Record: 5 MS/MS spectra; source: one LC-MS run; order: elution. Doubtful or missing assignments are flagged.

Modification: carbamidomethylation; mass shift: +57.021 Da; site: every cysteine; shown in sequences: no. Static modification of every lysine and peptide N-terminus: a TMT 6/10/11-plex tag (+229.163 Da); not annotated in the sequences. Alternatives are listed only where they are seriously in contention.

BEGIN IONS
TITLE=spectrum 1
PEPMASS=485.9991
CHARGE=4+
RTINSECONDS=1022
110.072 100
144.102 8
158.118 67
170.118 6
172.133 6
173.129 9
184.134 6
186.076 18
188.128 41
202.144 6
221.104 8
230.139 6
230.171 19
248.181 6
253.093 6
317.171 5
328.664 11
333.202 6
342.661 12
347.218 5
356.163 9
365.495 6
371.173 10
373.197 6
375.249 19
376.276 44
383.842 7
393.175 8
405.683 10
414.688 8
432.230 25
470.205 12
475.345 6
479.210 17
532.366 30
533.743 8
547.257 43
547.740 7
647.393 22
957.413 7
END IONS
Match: SDDHGSEHTVDGVK - secure, 99%
Chemical formula: C75[13C]8H131N21[15N]2O30; Backbone bonds with an ion: 11 of 13; Source protein: Carbonic anhydrase 3 (Ca3, P16015); Taxon: Mus musculus
Labelled peaks: 110.072 is imm H, 376.276 is y1, 547.257 is b3, 532.366 is y3, 432.230 is b2, 647.393 is y4, 230.171 is cleaved tag, 479.210 is b7 2+, 470.205 is b7-H2O 2+, 342.661 is b4 2+, 405.683 is b6-H2O 2+, 371.173 is b5 2+, 414.688 is b6 2+, 547.740 is b8 2+, 957.413 is b7, 365.495 is b8 3+, 475.345 is y2, 253.093 is int. DH

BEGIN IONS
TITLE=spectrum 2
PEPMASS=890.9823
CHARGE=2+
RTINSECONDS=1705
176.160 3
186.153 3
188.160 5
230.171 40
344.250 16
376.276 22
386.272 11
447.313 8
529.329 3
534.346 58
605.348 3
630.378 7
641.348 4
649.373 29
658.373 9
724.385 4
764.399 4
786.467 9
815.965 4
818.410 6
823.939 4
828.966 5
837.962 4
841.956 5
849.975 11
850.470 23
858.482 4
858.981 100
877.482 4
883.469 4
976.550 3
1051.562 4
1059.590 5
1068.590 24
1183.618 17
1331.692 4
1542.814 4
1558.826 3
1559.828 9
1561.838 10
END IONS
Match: RE(me)EM(ox)VLDDSAK - favoured, 80%; REE(me)M(ox)VLDDSAK - outside chance, 5%
The site of the modification is ambiguous.
Source protein: Sarcoplasmic/endoplasmic reticulum calcium ATPase 1 (Atp2a1, Q8R429); Taxon: Mus musculus
Labelled peaks for the first candidate: 858.981 is p-CH4SO 2+, 534.346 is y3, 230.171 is cleaved tag, 649.373 is y4, 1068.590 is b7-CH4SO, 376.276 is y1, 1183.618 is b8-CH4SO, 386.272 is b1, 658.373 is b3, 447.313 is y2, 630.378 is a3, 1059.590 is y8-CH4SO, 641.348 is b3-NH3, 764.399 is y5, 877.482 is y6, 1331.692 is y10-CH4SO, 976.550 is y7, 529.329 is b2

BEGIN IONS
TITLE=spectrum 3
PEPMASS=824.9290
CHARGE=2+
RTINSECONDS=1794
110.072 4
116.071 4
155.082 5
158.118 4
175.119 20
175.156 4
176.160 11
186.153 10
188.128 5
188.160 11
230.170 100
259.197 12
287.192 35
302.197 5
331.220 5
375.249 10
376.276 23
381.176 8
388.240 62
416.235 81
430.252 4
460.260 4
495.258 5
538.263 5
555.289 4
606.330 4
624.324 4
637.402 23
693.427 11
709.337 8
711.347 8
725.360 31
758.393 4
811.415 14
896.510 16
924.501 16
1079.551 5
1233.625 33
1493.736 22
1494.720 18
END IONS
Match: GEPGPSGLP(ox)GPPGER - favoured, 70%
Labelled peaks: 230.170 is cleaved tag, 416.235 is b2, 388.240 is a2, 287.192 is b1, 1233.625 is y13, 725.360 is y7, 175.119 is y1, 924.501 is b8, 896.510 is a8, 811.415 is b7, 259.197 is a1, 381.176 is int. EPGP, 155.082 is int. PG, 1079.551 is y11, 538.263 is y5-NH3, 555.289 is y5

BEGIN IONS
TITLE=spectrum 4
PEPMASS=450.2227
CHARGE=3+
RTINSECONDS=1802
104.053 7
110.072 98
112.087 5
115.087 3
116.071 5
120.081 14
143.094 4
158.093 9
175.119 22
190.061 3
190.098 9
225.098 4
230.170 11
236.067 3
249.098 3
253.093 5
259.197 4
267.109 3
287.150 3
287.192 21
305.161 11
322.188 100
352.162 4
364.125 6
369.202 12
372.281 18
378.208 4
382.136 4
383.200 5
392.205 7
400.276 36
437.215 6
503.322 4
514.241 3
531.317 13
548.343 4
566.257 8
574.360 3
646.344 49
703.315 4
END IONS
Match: GLMDHEDFR - secure, 99%
Chemical formula: C55[13C]4H90N15[15N]O18S; Backbone bonds with an ion: 8 of 8; Source protein: Alpha-actinin-2 (Actn2, Q9JI91); Taxon: Mus musculus
Labelled peaks: 322.188 is y2, 110.072 is imm H, 646.344 is b4, 400.276 is b2, 175.119 is y1, 287.192 is b1, 372.281 is a2, 120.081 is imm F, 531.317 is b3, 305.161 is y2-NH3, 230.170 is cleaved tag, 158.093 is y1-NH3, 566.257 is y4, 104.053 is imm M, 392.205 is b5 2+, 437.215 is y3, 364.125 is int. DHE-H2O, 383.200 is b5-H2O 2+, 112.087 is imm R-NH3, 253.093 is int. DH, 225.098 is int. DH-CO, 503.322 is a3, 352.162 is y5 2+, 259.197 is a1, 703.315 is y5, 382.136 is int. DHE, 267.109 is int. HE, 249.098 is int. HE-H2O, 514.241 is b7 2+

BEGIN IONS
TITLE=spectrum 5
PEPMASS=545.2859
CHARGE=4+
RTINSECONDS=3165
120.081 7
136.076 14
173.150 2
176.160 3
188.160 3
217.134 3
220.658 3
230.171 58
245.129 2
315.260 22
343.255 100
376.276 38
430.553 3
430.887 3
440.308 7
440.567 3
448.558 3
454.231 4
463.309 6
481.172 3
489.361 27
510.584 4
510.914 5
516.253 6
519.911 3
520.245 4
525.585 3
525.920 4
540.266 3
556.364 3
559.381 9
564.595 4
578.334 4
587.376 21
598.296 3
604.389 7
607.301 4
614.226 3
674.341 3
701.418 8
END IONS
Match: LPFNTYSVQAGEDLK + a calcium ion in place of two protons (+37.947 Da) (site open) - probable, 90%
Source protein: Titin (Ttn, A2ASS6); Taxon: Mus musculus
Labelled peaks: 343.255 is b1, 230.171 is cleaved tag, 376.276 is y1, 489.361 is y2, 315.260 is a1, 587.376 is b3, 136.076 is imm Y, 559.381 is a3, 701.418 is b4, 120.081 is imm F, 440.308 is b2, 604.389 is y3, 607.301 is y9 2+, 598.296 is y9-H2O 2+, 217.134 is int. PF-CO, 245.129 is int. PF

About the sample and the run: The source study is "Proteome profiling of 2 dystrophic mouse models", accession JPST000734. Organism(s): Mus musculus. Enzyme used for proteolysis: trypsin. The spectra come from Q Exactive, and fragmentation was by HCD.